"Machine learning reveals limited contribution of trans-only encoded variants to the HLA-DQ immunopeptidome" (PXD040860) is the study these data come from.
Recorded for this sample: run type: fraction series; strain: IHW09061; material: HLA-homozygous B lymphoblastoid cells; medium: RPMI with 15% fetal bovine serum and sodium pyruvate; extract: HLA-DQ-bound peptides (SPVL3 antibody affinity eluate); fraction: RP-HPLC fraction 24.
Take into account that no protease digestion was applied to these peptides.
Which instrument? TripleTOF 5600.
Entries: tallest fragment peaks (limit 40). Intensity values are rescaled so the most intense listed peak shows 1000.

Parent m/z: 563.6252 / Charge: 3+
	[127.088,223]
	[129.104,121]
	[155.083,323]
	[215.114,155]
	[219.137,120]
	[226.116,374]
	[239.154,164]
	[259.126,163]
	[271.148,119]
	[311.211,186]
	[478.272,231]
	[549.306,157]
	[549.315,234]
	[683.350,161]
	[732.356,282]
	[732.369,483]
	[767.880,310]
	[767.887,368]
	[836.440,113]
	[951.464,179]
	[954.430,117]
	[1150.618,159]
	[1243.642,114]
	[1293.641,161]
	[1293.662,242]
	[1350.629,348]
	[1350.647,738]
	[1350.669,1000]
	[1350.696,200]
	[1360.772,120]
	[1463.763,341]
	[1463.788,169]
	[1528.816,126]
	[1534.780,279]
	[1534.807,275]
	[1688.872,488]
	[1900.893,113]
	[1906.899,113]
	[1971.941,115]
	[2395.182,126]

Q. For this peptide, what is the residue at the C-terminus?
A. The residue is arginine (R).

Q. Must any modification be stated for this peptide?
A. Negative.

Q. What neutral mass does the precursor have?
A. (m/z − 1.00728) × 3 = 1687.854 Da.

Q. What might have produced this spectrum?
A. GPALGWRDTWAFVGR (confidence 99%)

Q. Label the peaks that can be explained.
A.
m/z 127.09: a2
m/z 155.08: b2
m/z 215.11: y2-NH3
m/z 226.12: b3
m/z 478.27: y4
m/z 549.32: y5
m/z 732.37: y12(2+)
m/z 767.89: y13(2+)
m/z 836.44: y7
m/z 951.46: y8
m/z 1293.64: y10
m/z 1350.67: y11
m/z 1463.76: y12
m/z 1534.78: y13

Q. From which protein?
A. Protein O-linked-mannose beta-1,2-N-acetylglucosaminyltransferase 1 (POMGNT1, Q8WZA1), residues 201 to 215.

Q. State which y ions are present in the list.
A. y4, y5, y7, y8, y10, y11, y12 and y13.

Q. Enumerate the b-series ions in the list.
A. b2 and b3.

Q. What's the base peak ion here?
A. m/z 1350.669 represents y11, namely the last 11 residues (GWRDTWAFVGR), charge 1+.